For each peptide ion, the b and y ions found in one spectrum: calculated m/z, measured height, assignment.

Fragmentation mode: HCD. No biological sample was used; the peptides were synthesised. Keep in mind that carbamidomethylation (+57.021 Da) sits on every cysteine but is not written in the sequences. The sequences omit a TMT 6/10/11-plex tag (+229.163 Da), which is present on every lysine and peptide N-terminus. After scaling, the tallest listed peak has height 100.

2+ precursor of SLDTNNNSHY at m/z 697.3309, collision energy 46
-----
    545.313:100 [b3]
    760.404:36 [b5]
    317.202:35 [b1]
    430.286:24 [b2]
    646.361:24 [b4]
    319.140:21 [y2]
    874.447:19 [b6]
    182.081:6 [y1]
    988.490:6 [b7]
-----

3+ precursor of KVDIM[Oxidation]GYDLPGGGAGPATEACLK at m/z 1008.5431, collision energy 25
-----
    757.895:100 [y14 2+]
    755.423:83 [b9 2+]
    698.881:47 [b8 2+]
    1514.783:33 [y14]
    1509.839:30 [b9]
    925.000:27 [b14 2+]
    953.511:23 [b15 2+]
    1175.629:20 [y9]
    1118.608:17 [y8]
    588.318:13 [y9 2+]
    401.265:10 [b3 2+]
    559.807:10 [y8 2+]
    860.971:9 [b12 2+]
    889.482:9 [b13 2+]
    720.428:8 [y4]
    803.949:8 [b10 2+]
    849.470:8 [y5]
    950.518:8 [y6]
    1037.556:8 [b17 2+]
    1396.755:8 [b8]
    814.437:7 [y15 2+]
    832.460:7 [b11 2+]
    1627.868:7 [y15]
    641.367:6 [b7 2+]
    649.390:6 [y3]
    1088.080:6 [b18 2+]
    1152.601:6 [b19 2+]
    1417.731:6 [y13]
    376.276:5 [y1]
    1246.666:5 [y10]
    489.360:4 [y2]
    1188.120:4 [b20 2+]
    1303.688:4 [y11]
    1324.677:4 [b22 2+]
    1360.709:4 [y12]
    680.858:3 [y12 2+]
    652.348:2 [y11 2+]
    801.523:2 [b3]
    914.608:2 [b4]
    1021.555:2 [y7]
    1268.135:2 [b21 2+]
    1281.728:2 [b7]
    1848.993:2 [b14]
-----

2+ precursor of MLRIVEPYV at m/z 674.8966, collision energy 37
-----
    486.299:100 [b6 2+]
    534.826:67 [b7 2+]
    378.202:33 [y3]
    616.357:32 [b8 2+]
    971.591:31 [b6]
    281.150:27 [y2]
    421.778:13 [b5 2+]
    361.211:11 [b1]
    474.295:9 [b2]
    842.548:9 [b5]
    988.583:9 [y8]
    372.244:7 [b4 2+]
    630.396:7 [b3]
    118.086:5 [y1]
    743.480:3 [b4]
-----

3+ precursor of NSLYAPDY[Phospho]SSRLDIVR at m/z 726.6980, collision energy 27
-----
    594.792:100 [y9 2+]
    387.271:79 [y3]
    896.411:73 [b13 2+]
    175.119:55 [y1]
    778.430:38 [b5]
    1002.487:32 [b15 2+]
    700.832:30 [y11 2+]
    707.393:29 [b4]
    736.351:25 [y12 2+]
    990.509:22 [b7]
    544.329:15 [b3]
    952.953:12 [b14 2+]
    344.213:11 [b1]
    473.277:11 [y8 2+]
    817.882:11 [y13 2+]
    782.356:10 [b11 2+]
    429.761:8 [y7 2+]
    615.382:8 [y5]
    274.187:7 [y2]
    431.245:7 [b2]
    502.298:6 [y4]
    838.898:6 [b12 2+]
    917.940:6 [y15 2+]
    874.424:3 [y14 2+]
-----

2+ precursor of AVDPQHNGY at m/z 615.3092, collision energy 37
-----
    515.303:100 [b3]
    740.414:54 [b5]
    400.276:10 [b2]
    301.207:9 [b1]
    490.204:9 [y4]
    612.355:7 [b4]
    439.240:5 [b6 2+]
    496.262:5 [b7 2+]
    715.316:5 [y6]
    239.103:2 [y2]
    524.772:2 [b8 2+]
    877.473:2 [b6]
    182.081:1 [y1]
-----

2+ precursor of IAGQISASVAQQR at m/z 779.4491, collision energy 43
-----
    343.254:100 [b1]
    599.371:94 [b4]
    175.119:76 [y1]
    414.291:45 [b2]
    471.313:34 [b3]
    1215.644:32 [y12]
    712.456:31 [b5]
    846.443:25 [y8]
    799.488:21 [b6]
    957.557:20 [b8]
    502.273:17 [y4]
    1144.607:17 [y11]
    870.525:16 [b7]
    303.178:14 [y2]
    431.236:12 [y3]
    959.527:12 [y9]
    759.411:10 [y7]
    601.342:9 [y5]
    688.374:8 [y6]
    1127.662:5 [b10]
    1087.585:4 [y10]
-----

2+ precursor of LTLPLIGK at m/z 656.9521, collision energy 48
-----
    444.302:100 [b2]
    343.254:95 [b1]
    433.297:59 [y2]
    557.386:30 [b3]
    756.518:29 [y5]
    546.381:27 [y3]
    376.276:23 [y1]
    659.465:7 [y4]
    767.523:7 [b5]
    654.439:4 [b4]
    869.602:3 [y6]
    880.607:1 [b6]
    970.650:1 [y7]
-----

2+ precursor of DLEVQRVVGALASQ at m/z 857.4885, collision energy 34
-----
    705.419:100 [b11 2+]
    740.938:93 [b12 2+]
    345.197:83 [b1]
    648.877:80 [b10 2+]
    234.108:69 [y2]
    784.454:62 [b13 2+]
    587.324:52 [b3]
    147.076:47 [y1]
    1369.780:31 [y13]
    686.392:28 [b4]
    458.281:23 [b2]
    613.359:23 [b9 2+]
    584.848:21 [b8 2+]
    1127.653:21 [y11]
    305.146:14 [y3]
    814.451:14 [b5]
    535.314:13 [b7 2+]
    1256.696:13 [y12]
    1296.747:11 [b10]
    1168.689:8 [b8]
    1409.831:8 [b11]
    1480.869:8 [b12]
    418.230:7 [y4]
    900.526:7 [y9]
    1028.585:7 [y10]
    970.552:6 [b6]
    546.288:5 [y6]
    1069.620:4 [b7]
    1225.710:4 [b9]
    645.357:3 [y7]
    1567.901:3 [b13]
    489.267:2 [y5]
    685.394:2 [y13 2+]
-----

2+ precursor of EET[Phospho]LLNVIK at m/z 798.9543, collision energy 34
-----
    376.276:100 [y1]
    359.213:54 [b1]
    489.360:52 [y2]
    702.471:47 [y4]
    928.639:45 [y6]
    488.255:42 [b2]
    815.555:36 [y5]
    588.428:23 [y3]
    895.438:16 [b5]
    1009.480:10 [b6]
    1108.549:10 [b7]
    1221.633:5 [b8]
    782.353:4 [b4]
    669.269:3 [b3]
-----

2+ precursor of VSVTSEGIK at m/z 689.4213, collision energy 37
-----
    376.276:100 [y1]
    329.239:90 [b1]
    416.271:85 [b2]
    546.381:82 [y3]
    1049.604:69 [y8]
    863.504:60 [y6]
    515.339:49 [b3]
    889.483:45 [b7]
    762.456:44 [y5]
    832.461:39 [b6]
    616.387:38 [b4]
    703.419:22 [b5]
    1002.567:22 [b8]
    489.360:18 [y2]
    962.572:18 [y7]
-----